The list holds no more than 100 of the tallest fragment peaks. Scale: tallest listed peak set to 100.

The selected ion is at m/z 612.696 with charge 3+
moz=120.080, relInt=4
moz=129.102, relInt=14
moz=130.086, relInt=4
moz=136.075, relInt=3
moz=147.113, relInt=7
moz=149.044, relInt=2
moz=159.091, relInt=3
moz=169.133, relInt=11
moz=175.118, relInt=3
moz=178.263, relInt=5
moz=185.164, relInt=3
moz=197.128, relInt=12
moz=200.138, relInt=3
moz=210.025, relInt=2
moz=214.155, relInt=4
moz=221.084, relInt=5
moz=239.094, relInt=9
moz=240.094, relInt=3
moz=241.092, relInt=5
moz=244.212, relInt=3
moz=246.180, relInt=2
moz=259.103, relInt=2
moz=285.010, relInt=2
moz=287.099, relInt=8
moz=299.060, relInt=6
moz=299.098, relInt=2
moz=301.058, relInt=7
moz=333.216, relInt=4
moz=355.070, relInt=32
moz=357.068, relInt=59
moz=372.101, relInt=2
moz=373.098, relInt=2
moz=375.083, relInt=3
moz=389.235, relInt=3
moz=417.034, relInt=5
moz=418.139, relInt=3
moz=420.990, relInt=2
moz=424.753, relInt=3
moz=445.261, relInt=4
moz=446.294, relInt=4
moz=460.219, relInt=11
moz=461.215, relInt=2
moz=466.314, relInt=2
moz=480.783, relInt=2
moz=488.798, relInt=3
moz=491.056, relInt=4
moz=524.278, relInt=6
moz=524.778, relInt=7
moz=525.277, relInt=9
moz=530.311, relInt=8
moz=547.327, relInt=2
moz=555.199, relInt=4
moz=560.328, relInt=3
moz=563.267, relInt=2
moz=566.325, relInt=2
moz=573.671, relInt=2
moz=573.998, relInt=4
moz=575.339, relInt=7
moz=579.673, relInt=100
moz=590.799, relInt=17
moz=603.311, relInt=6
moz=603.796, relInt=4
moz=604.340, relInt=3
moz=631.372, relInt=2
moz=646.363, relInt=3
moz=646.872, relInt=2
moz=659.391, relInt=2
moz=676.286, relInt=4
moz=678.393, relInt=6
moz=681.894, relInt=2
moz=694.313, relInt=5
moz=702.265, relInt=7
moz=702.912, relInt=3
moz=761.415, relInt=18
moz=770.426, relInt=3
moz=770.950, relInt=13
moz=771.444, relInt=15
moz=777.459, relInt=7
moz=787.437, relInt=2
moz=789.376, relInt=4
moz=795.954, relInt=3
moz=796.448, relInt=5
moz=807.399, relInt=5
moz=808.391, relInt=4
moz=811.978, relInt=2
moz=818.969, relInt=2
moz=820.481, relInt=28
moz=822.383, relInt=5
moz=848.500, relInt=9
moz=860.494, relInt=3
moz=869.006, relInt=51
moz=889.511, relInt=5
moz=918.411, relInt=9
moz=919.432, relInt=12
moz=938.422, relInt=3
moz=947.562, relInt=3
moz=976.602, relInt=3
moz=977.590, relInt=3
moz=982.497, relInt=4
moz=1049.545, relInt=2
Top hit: VPVIRPDVAKWELSVK (confident)
Mods: none
Calculated mass: 1835.0669 Da
Explained intensity: 46%
Cleavages seen: 12 of 15
Protein: Propionyl-CoA carboxylase alpha chain, mitochondrial (Pcca, Q91ZA3)
Residues: 545-560
Residues whose order the peaks leave open: I4-D7
Ions assigned: 579.673: y15(3+) | 869.006: y15(2+) | 820.481: y14(2+) | 761.415: y6 | 129.102: y1-18 | 770.950: y13(2+) | 197.128: b2 | 169.133: a2 | 530.311: y9(2+) | 777.459: b7 | 147.113: y1 | 575.339: y5 | 678.393: PVIRPD internal | 796.448: b14(2+)+i | 889.511: y7 | 446.294: y4 | 333.216: y3 | 130.086: y1-17 | 445.261: y7(2+) | 860.494: y15-17(2+) | 947.562: b9 | 795.954: b14(2+) | 159.091: Imm-W | 389.235: b7(2+) | 631.372: b11(2+) | 466.314: PVIR internal | 811.978: y14-17(2+) | 787.437: b14-17(2+) | 480.783: y8(2+) | 246.180: y2

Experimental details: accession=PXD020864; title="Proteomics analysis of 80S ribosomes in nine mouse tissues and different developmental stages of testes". This one is from Mus musculus. Recorded for this sample: material: kidney; time: adult; extract: 80S ribosome (monosome) proteins. The enzyme used for digestion was trypsin. Spectra were recorded on Orbitrap Fusion Lumos using HCD fragmentation.